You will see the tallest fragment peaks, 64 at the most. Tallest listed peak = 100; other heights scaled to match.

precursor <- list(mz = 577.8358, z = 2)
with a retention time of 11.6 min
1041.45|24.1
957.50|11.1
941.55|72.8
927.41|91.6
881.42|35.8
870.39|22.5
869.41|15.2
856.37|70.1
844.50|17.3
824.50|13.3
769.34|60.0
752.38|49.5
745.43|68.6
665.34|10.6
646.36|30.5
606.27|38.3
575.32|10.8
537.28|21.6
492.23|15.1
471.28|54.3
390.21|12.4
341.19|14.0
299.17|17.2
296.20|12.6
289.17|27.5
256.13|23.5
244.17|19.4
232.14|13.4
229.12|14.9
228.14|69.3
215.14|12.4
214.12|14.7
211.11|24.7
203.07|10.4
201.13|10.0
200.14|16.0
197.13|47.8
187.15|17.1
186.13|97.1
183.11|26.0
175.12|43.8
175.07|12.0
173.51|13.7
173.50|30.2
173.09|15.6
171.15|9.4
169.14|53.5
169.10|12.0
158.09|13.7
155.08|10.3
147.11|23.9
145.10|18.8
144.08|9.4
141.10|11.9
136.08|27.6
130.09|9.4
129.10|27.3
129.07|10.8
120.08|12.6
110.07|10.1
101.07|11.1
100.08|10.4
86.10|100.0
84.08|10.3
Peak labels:
| m/z | ion |
|---|---|
| 84.08 | imm K-NH3 |
| 86.10 | imm L/I |
| 129.10 | y1-H2O |
| 130.09 | y1-NH3 |
| 147.11 | y1 |
| 186.13 | a2 |
| 214.12 | b2 |
| 296.20 | int VPV |
| 471.28 | y9 2+ |
| 575.32 | y5 |
| 646.36 | y6 |
| 745.43 | y7 |
| 844.50 | y8 |
| 941.55 | y9 |
Candidate peptides:
1. NVPVVANSNIK (confidence 99%)
Mods: none; Theoretical neutral mass: 1153.6455 Da; Mass error: +10.0 ppm; Bonds covered: 6 of 10; Neutral mass: 1153.657 Da; Stretches of unproven order: N1-V2, N7-I10

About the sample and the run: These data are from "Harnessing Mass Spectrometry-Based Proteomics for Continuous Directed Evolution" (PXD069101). Organism: Saccharomyces cerevisiae. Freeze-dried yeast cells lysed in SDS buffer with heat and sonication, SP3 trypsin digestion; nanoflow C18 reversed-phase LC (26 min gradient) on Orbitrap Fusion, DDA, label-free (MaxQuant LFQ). The sample: method: nano C18 LC, Orbitrap Fusion DDA, label-free. The digesting enzyme was trypsin. The method of fragmentation was HCD.